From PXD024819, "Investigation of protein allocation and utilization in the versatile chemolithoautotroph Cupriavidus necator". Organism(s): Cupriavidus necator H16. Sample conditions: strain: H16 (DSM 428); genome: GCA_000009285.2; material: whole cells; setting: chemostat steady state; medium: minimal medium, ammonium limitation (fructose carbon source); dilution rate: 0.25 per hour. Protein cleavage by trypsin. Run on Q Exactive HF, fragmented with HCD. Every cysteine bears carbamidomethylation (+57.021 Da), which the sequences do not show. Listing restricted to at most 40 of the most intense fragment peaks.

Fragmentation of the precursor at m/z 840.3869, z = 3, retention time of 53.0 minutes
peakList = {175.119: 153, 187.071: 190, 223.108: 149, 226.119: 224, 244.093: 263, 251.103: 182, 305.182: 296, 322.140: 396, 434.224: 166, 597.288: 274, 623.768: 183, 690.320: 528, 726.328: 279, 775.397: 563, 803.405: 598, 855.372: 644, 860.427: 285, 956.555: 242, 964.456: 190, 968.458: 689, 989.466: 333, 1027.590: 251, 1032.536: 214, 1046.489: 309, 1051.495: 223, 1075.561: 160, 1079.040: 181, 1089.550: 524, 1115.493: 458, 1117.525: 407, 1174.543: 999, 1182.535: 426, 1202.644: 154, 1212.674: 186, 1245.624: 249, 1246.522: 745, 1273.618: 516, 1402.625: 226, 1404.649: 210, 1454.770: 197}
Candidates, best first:
  DRDGFVLGEGAGVMM(+15.99)LEEYESAK (98%)
PTMs: oxidation on M15; Explained intensity: 71%
Assigned peaks: y(3) at 305.18; y(4) at 434.22; y(5) at 597.29; y(6) at 726.33; y(7) at 855.37; y(8) at 968.46; y(9) at 1115.49; y(10) at 1246.52; y(10)^2+ at 623.77; y(12) at 1402.63; b(6) at 690.32; b(7) at 803.41; b(8) at 860.43; b(9) at 989.47; b(10) at 1046.49; b(11) at 1117.53; b(12) at 1174.54; b(13) at 1273.62; b(14) at 1404.65; y(9)-CH4SO at 1051.50; y(10)-CH4SO at 1182.54; a(13) at 1245.62; GE internal at 187.07; GEG internal at 244.09